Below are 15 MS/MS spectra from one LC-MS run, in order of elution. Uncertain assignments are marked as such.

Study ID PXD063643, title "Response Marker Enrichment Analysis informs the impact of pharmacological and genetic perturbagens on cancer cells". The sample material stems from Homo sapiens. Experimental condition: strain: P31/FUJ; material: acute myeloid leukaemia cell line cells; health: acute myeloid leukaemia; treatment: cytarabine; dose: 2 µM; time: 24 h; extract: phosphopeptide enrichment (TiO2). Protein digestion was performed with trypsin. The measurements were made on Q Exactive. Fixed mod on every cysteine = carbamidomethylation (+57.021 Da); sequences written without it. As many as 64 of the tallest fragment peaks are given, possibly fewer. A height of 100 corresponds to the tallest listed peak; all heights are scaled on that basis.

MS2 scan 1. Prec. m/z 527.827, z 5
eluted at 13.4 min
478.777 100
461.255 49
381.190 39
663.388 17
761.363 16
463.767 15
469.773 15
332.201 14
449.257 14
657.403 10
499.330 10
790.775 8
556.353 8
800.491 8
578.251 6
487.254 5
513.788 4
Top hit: T[Phospho]KFASDDEHDEHDENGATGPVKR [30%] or TKFAS[Phospho]DDEHDEHDENGATGPVKR [30%]
Localization is not certain.
Observed mass: 2634.099 Da
Explained peaks, taking the likeliest candidate: 657.403 y6, 499.330 y4, 556.353 y5

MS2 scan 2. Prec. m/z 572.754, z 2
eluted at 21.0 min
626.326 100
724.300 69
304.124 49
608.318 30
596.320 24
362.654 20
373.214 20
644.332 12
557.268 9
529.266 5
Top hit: GTYVPSS[Phospho]PTR [65%] or GTYVPS[Phospho]SPTR [15%]
Localization is not certain.
Observed mass: 1143.493 Da
Explained peaks, taking the likeliest candidate: 626.326 y6-98, 724.300 y6, 304.124 b3-18, 362.654 y6^2, 373.214 y3, 529.266 y5-98

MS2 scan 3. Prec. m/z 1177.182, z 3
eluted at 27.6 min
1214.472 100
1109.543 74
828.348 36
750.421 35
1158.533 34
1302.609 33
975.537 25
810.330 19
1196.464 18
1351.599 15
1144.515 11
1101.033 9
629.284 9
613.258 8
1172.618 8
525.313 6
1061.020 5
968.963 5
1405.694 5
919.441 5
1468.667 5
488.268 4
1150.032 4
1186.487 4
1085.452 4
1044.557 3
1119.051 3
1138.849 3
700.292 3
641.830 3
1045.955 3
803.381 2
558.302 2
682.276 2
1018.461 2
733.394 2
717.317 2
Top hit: HSSVSDSQPCEPPSVGTEYSQGAS[Phospho]PQPQHQLK [85%]
Mods: phosphorylation on S24
Monoisotopic mass: 3528.5253 Da
Protein's organism: Homo sapiens
Observed mass: 3528.524 Da
Explained peaks: 1214.472 b11, 1109.543 y21-98^2, 828.348 b8, 750.421 y6, 1158.533 y21^2, 1302.609 y24-98^2, 975.537 y8, 810.330 b8-18, 1196.464 b11-18, 1351.599 y24^2, 1144.515 precursor-98^3, 613.258 b6, 1172.618 y11-98, 525.313 y4, 1061.020 y20-98^2, 968.963 y18-98^2, 919.441 y17-98^2, 1468.667 y13-17, 488.268 y8^2, 1150.032 y21-17^2, 1044.557 y9-98, 700.292 b7, 558.302 y10-98^2, 682.276 b7-18, 733.394 y6-17

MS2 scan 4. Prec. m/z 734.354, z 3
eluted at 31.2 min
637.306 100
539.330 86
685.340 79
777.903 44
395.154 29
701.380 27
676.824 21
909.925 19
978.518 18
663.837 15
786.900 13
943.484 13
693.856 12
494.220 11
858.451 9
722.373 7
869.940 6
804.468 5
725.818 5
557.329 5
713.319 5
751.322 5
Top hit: unidentified
Observed mass: 2200.040 Da

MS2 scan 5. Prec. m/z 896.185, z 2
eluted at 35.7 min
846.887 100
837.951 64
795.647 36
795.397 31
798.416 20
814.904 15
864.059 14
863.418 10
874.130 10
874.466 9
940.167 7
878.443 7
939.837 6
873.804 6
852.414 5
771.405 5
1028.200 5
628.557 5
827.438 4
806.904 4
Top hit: unknown
Observed mass: 1790.355 Da

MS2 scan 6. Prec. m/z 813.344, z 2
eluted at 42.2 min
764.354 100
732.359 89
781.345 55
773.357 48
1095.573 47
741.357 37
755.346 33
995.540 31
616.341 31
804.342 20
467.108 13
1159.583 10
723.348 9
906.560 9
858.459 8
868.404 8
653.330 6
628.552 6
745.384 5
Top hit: no peptide assigned
Observed mass: 1624.673 Da

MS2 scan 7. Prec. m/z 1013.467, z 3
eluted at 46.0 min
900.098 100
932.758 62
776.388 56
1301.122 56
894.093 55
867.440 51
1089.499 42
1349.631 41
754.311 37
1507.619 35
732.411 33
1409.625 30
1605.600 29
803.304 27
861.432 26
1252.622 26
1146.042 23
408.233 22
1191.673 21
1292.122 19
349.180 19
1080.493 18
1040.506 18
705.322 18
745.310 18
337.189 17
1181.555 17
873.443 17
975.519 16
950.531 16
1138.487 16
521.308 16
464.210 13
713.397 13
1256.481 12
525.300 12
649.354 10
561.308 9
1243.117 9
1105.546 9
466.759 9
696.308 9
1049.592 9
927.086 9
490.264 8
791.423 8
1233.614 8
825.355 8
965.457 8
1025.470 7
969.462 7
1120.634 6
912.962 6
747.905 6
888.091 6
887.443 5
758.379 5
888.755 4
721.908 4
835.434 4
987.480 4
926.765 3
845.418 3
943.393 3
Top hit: ELPPAAAIGATSLVAAPHS[Phospho]SSSS[Phospho]PSKDSSR [35%] or ELPPAAAIGATSLVAAPHSS[Phospho]SSS[Phospho]PSKDSSR [30%] or ELPPAAAIGATSLVAAPHSSS[Phospho]SS[Phospho]PSKDSSR [20%] or ELPPAAAIGATSLVAAPHSSSS[Phospho]S[Phospho]PSKDSSR [5%]
Localization is not certain.
Protein's organism: Homo sapiens
Observed mass: 3037.379 Da
Explained peaks, taking the likeliest candidate: 932.758 y28^3, 776.388 y7, 1301.122 y27-98^2, 1089.499 y22-98^2, 754.311 y14-98^2, 1507.619 y14-98, 1605.600 y14, 803.304 y14^2, 1146.042 y23-98^2, 349.180 y3, 337.189 int(PPAA), 1181.555 y24-98^2, 1138.487 y22^2, 521.308 int(PPAAAI), 464.210 y4, 561.308 b6-18, 490.264 b5-18, 825.355 y16-98^2, 1025.470 y20-98^2, 758.379 y7-18, 845.418 y8-98, 943.393 y8

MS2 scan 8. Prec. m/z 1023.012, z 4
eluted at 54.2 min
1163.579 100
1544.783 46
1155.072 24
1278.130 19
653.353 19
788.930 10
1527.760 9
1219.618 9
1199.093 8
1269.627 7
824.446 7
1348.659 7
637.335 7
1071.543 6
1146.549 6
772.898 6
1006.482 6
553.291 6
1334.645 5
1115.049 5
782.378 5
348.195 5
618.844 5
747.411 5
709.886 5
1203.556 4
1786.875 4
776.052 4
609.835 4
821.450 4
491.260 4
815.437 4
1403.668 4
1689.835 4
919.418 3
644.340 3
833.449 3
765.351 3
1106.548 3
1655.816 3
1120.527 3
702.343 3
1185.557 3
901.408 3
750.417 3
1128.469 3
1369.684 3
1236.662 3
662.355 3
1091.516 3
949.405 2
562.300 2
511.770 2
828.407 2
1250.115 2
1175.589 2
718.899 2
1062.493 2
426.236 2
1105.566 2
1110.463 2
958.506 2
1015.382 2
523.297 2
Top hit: SPPVQPHT[Phospho]PVTISLGTAPSLQNNQPVEFNHAINYVNK [70%] or S[Phospho]PPVQPHTPVTISLGTAPSLQNNQPVEFNHAINYVNK [30%]
Localization is not certain.
Protein's organism: Homo sapiens
Observed mass: 4088.019 Da
Explained peaks, taking the likeliest candidate: 1163.579 y20^2, 1544.783 y13, 1155.072 y20-17^2, 1278.130 y23^2, 1527.760 y13-17, 1219.618 y10, 1199.093 y21^2, 1269.627 y23-17^2, 1348.659 y11, 637.335 y5, 1071.543 y18^2, 772.898 y13^2, 1006.482 y17-17^2, 1334.645 b12, 1115.049 y19^2, 618.844 b12-98^2, 747.411 b15-98^2, 1203.556 b11-18, 1786.875 y15, 776.052 y20^3, 821.450 y7, 491.260 b5-18, 1403.668 b13-18, 833.449 b17-98^2, 1106.548 y19-17^2, 1655.816 y14-17, 1120.527 b10, 702.343 b13-18^2, 750.417 y6, 1369.684 y25-17^2, 1236.662 b12-98, 662.355 b13-98^2, 562.300 b11-98^2, 511.770 b10-98^2, 828.407 y14-17^2, 718.899 b14-98^2, 426.236 int(PSLQ), 958.506 y8, 523.297 y4

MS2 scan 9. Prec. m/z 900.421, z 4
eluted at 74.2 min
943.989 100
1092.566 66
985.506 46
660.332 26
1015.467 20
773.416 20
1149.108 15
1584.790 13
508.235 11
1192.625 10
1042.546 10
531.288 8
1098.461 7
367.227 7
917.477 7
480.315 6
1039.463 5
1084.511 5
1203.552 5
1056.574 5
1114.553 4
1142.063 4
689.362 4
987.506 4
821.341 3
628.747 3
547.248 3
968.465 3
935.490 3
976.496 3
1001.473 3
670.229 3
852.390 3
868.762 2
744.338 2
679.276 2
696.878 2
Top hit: YFDDEFTAQSITIT[Phospho]PPDRYDSLGLLELDQR [90%]
Mods: phosphorylation on T14
Monoisotopic mass: 3597.6552 Da
Protein's organism: Homo sapiens
Observed mass: 3597.655 Da
Explained peaks: 943.989 y16^2, 1092.566 y19-98^2, 985.506 y17-98^2, 660.332 y5, 773.416 y6, 1149.108 y20-98^2, 1192.625 y21-98^2, 531.288 y4, 670.229 b5

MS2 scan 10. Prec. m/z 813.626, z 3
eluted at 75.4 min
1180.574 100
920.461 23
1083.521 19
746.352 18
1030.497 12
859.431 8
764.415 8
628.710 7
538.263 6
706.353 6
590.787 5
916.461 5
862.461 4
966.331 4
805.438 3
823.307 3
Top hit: no peptide assigned
Observed mass: 2437.856 Da

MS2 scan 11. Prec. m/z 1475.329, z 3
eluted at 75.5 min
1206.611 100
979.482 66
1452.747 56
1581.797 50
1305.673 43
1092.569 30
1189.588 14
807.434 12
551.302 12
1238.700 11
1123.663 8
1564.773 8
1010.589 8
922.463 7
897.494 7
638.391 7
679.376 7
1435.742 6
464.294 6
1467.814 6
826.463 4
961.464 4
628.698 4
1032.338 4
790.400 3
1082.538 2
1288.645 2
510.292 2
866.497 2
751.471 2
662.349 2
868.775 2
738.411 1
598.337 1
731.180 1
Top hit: TASIKPEVALLDTQDMENMS[Phospho]DDDGWEFVNLGDQQSFGIK [75%] or TASIKPEVALLDT[Phospho]QDMENMSDDDGWEFVNLGDQQSFGIK [15%]
Localization is not certain.
Protein's organism: Homo sapiens
Observed mass: 4422.965 Da
Explained peaks, taking the likeliest candidate: 1206.611 y11, 979.482 y9, 1452.747 y13, 1581.797 y14, 1305.673 y12, 1092.569 y10, 1189.588 y11-17, 807.434 y7, 1238.700 b12, 1123.663 b11, 1564.773 y14-17, 1010.589 b10, 922.463 y8, 897.494 b9, 679.376 y6, 1435.742 y13-17, 464.294 y4, 1467.814 b14, 826.463 b8, 961.464 y9-18, 790.400 y7-17, 1288.645 y12-17, 510.292 int(PEVAL), 662.349 y6-17

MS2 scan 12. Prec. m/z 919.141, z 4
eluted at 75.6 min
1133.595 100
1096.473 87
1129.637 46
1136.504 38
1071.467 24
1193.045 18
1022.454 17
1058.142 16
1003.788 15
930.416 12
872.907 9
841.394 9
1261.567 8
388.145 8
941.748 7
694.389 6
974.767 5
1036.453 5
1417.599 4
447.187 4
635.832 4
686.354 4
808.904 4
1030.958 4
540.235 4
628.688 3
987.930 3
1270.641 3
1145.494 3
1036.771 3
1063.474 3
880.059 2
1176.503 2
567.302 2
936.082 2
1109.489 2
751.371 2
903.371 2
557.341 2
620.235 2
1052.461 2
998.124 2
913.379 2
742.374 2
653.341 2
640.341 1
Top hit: [Acetyl]-M[Oxidation]VDYSVWDHIEVS[Phospho]DDEDETHPNIDTASLFR [60%] or [Acetyl]-M[Oxidation]VDY[Phospho]SVWDHIEVSDDEDETHPNIDTASLFR [15%] or [Acetyl]-M[Oxidation]VDYS[Phospho]VWDHIEVSDDEDETHPNIDTASLFR [10%]
Localization is not certain.
Protein's organism: Homo sapiens
Observed mass: 3672.535 Da
Explained peaks, taking the likeliest candidate: 1133.595 y10, 1136.504 y20-98^2, 1193.045 y21-98^2, 1022.454 y18-98^2, 930.416 y16^2, 872.907 y15^2, 1261.567 y22-98^2, 694.389 y6, 1036.453 y26^3, 635.832 y11^2, 686.354 y12^2, 987.930 y17^2, 1270.641 y11, 1176.503 y20-18^2, 567.302 y10^2, 742.374 y13-17^2

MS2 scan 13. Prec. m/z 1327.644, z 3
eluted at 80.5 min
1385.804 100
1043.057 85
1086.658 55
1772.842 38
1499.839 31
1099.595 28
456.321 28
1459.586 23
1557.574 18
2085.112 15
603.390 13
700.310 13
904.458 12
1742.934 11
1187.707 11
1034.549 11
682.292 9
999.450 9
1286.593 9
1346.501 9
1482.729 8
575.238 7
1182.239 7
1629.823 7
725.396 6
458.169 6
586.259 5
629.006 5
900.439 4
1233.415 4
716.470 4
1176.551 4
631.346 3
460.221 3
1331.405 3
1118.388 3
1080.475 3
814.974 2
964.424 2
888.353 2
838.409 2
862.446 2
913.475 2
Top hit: ILLPS[Phospho]FQDSEDDDDILPNMDKNPTTPSSVIFPLVK [45%] or ILLPSFQDS[Phospho]EDDDDILPNMDKNPTTPSSVIFPLVK [40%]
Localization is not certain.
Protein's organism: Homo sapiens
Observed mass: 3979.910 Da
Explained peaks, taking the likeliest candidate: 1385.804 y13, 1043.057 y19^2, 1086.658 y10, 1772.842 y31^2, 1499.839 y14, 1099.595 y20^2, 456.321 y4, 2085.112 y19, 603.390 y5, 700.310 int(PNMDKN), 1187.707 y11, 1034.549 y19-17^2, 458.169 int(PNMD), 716.470 y6, 631.346 int(PSSVIF)

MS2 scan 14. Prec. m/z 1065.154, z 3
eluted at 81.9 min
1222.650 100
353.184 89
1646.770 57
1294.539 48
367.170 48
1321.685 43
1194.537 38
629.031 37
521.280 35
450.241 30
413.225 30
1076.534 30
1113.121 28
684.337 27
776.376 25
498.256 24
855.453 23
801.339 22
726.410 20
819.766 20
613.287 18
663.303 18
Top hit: [Gln->pyro-Glu]-QLQPASELWS[Phospho]SDGAAGLVGS[Phospho]LQEVTIHEK [35%] or [Gln->pyro-Glu]-QLQPASELWSS[Phospho]DGAAGLVGS[Phospho]LQEVTIHEK [30%] or [Gln->pyro-Glu]-QLQPAS[Phospho]ELWSSDGAAGLVGS[Phospho]LQEVTIHEK [25%]
Localization is not certain.
Protein's organism: Homo sapiens
Observed mass: 3192.440 Da
Explained peaks, taking the likeliest candidate: 1222.650 y11-98, 353.184 b3, 1321.685 y12-98, 521.280 b5, 450.241 b4, 684.337 int(PASELW), 498.256 int(PASEL), 855.453 y7, 726.410 y6

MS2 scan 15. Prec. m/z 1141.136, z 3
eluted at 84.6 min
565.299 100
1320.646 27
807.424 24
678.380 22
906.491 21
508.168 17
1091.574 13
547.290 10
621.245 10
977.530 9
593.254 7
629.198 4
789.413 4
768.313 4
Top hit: DYNDLFDGDDM[Oxidation]S[Phospho]NAGDFLNDNAVEIPSFSK [90%]
Mods: oxidation on M11 and phosphorylation on S12
Monoisotopic mass: 3420.3653 Da
Protein's organism: Homo sapiens
Observed mass: 3420.386 Da
Explained peaks: 565.299 y5, 1320.646 y12, 807.424 y7, 678.380 y6, 906.491 y8, 508.168 b4, 1091.574 y10, 547.290 y5-18, 621.245 b5, 977.530 y9, 593.254 a5, 789.413 y7-18, 768.313 b6